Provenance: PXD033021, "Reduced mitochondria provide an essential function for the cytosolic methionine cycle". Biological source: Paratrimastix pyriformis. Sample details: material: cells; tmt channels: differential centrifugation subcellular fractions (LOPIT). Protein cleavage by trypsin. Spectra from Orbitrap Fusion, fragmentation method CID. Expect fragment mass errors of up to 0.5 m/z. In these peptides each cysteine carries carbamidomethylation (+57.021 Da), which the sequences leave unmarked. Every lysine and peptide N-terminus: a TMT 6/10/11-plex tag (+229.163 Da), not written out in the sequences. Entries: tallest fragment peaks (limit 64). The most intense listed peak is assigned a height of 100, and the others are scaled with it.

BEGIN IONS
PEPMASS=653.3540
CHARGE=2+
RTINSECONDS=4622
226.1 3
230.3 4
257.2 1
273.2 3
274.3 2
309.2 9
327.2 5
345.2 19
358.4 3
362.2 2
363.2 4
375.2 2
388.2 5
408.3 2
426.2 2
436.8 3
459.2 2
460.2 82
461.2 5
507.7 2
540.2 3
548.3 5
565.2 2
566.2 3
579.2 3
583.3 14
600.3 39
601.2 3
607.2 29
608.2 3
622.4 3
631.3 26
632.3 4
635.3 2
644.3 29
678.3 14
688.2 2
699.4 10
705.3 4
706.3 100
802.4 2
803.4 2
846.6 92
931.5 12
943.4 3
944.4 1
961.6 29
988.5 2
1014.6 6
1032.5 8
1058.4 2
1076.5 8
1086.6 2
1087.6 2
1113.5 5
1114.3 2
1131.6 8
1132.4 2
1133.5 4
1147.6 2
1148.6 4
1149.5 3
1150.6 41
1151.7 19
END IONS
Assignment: DDFVPQTVR (prob. 99%)
Mods: only the fixed ones | Chemical formula: C55[13C]4H93N14[15N]O18 | Theoretical neutral mass: 1304.6928 Da | Error: +0.5 ppm | Bonds covered: 8 of 8 | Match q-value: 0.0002 | Protein match: Beta-alanine synthase (PAPYR_7641, A0ABQ8UCJ0) | Location: 378-386 | Observed mass: 1304.693 Da
Annotated peaks:
375.2,y3 +TVR
600.3,y5 +PQ
699.4,y6 +V
846.6,y7 +F
961.6,y8 +D
345.2,b1 +D
460.2,b2 +D
607.2,b3 +F
706.3,b4 +V
803.4,b5 +P
931.5,b6 +Q
1032.5,b7 +T
1131.6,b8 +V
257.2,y2-NH3
583.3,y5-NH3
943.4,y8-H2O
1014.6,b7-H2O
1113.5,b8-H2O
579.2,a3
678.3,a4
644.3,p-H2O²⁺
461.2,b2 13C
601.2,y5 13C
608.2,b3 13C
1114.3,b8-H2O 13C
1132.4,b8 13C